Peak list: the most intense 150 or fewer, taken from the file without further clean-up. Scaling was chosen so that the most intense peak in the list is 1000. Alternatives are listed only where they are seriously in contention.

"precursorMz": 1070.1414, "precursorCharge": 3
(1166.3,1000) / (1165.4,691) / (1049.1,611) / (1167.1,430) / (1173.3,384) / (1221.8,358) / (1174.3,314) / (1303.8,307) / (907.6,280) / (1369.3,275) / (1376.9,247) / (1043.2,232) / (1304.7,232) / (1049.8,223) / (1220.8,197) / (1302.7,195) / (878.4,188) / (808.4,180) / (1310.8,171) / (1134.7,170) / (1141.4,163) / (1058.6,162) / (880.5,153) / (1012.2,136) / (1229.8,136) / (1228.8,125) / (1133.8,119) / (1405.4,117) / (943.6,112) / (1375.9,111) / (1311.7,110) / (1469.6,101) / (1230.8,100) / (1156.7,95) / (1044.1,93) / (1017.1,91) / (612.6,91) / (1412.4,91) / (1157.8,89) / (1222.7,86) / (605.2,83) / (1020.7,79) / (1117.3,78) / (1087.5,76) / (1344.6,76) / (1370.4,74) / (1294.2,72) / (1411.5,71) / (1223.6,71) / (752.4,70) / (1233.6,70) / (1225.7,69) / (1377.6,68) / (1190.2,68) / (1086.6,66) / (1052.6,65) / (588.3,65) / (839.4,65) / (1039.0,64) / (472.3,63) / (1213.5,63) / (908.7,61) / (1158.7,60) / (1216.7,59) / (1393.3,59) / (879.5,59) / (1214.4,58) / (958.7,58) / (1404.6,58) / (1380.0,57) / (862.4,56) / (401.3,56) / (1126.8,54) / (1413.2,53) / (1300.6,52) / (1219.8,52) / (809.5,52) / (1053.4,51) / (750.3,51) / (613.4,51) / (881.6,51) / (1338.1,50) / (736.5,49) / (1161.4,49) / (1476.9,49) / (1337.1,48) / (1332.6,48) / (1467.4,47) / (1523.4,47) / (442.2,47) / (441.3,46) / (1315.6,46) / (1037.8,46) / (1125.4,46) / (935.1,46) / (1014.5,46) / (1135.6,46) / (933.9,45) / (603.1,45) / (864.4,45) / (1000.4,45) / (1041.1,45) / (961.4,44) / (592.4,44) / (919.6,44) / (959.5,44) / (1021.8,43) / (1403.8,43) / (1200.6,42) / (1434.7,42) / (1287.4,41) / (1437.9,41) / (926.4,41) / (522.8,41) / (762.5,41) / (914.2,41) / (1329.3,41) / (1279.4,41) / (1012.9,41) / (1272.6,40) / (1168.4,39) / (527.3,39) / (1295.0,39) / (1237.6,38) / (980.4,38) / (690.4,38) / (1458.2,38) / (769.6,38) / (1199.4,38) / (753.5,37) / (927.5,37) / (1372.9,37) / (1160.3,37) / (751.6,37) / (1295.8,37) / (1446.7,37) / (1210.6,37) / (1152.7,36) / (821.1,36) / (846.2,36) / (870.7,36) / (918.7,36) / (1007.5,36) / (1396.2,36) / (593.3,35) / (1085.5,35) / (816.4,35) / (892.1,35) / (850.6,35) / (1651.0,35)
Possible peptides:
* C(+57.02)PEAM(+15.99)FQPSFLGMESSGIHETTYNSIMK (confidence 0.65)
* C(+57.02)PEAM(+15.99)FQPSFLGMESSGIHE(+14.02)TSYNSIMK (confidence 0.15)
* something unlisted (confidence 0.20)
Interpreted peaks for the first candidate: 592.4 = y5 | 1086.6 = y9 | 612.6 = y10++ | 1165.4 = y21++ | 1302.7 = y23++ | 1017.1 = y27+++ | 605.2 = b5 | 752.4 = b6 | 880.5 = b7 | 753.5 = b6 M+1 | 881.6 = b7 M+1

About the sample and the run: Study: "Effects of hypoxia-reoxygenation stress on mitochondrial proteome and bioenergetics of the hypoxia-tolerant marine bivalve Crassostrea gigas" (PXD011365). The sample originates from Magallana gigas. Sample details: material: gill mitochondria; extract: phosphoprotein-enriched mitochondrial proteins. Digested with trypsin. Fragment tolerance: 0.5 m/z.